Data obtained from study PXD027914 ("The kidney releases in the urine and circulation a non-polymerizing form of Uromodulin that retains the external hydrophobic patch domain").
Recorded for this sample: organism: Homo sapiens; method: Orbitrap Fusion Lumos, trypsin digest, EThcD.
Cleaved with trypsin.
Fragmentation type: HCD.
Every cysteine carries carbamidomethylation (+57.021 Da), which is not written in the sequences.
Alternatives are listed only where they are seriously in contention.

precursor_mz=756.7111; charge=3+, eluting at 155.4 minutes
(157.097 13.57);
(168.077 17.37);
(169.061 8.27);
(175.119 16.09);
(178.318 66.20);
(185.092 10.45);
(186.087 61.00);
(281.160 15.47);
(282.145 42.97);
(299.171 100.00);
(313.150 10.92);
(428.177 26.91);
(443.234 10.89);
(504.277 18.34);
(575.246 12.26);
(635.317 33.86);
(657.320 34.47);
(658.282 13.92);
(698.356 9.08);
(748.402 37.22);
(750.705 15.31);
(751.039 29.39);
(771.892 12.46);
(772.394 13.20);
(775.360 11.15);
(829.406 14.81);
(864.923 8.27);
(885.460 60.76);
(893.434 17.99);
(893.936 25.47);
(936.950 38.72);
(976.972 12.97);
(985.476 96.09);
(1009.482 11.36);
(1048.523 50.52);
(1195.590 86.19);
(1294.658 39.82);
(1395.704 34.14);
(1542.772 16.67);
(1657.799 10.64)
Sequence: QGLPSGADFTVFYHLMSLER (prob. 50%) or QGLPSGADFTVFYHLMSIER (prob. 50%)
I/L variants: identical fragment masses.
Neutral mass: 2267.111 Da
Peak annotations for the first candidate: y1 at 175.119; y4 at 504.277; y5 at 635.317; y6 at 748.402; y7 at 885.460; y7++ at 443.234; y8 at 1048.523; y9 at 1195.590; y10 at 1294.658; y11 at 1395.704; y11++ at 698.356; y12 at 1542.772; y12++ at 771.892; y13 at 1657.799; y13++ at 829.406; y14++ at 864.923; y15++ at 893.434; y16++ at 936.950; y17++ at 985.476; y17+++ at 657.320; b2 at 186.087; b3 at 299.171; y17-NH3++ at 976.972; b2-H2O at 168.077; b2-NH3 at 169.061; b3-H2O at 281.160; b3-NH3 at 282.145; precursor-H2O+++ at 750.705; precursor-NH3+++ at 751.039; internal PS-CO at 157.097; internal PS at 185.092; internal PSGA at 313.150; internal PSGAD at 428.177; internal PSGADF at 575.246; y12++ M+1 at 772.394; y15++ M+1 at 893.936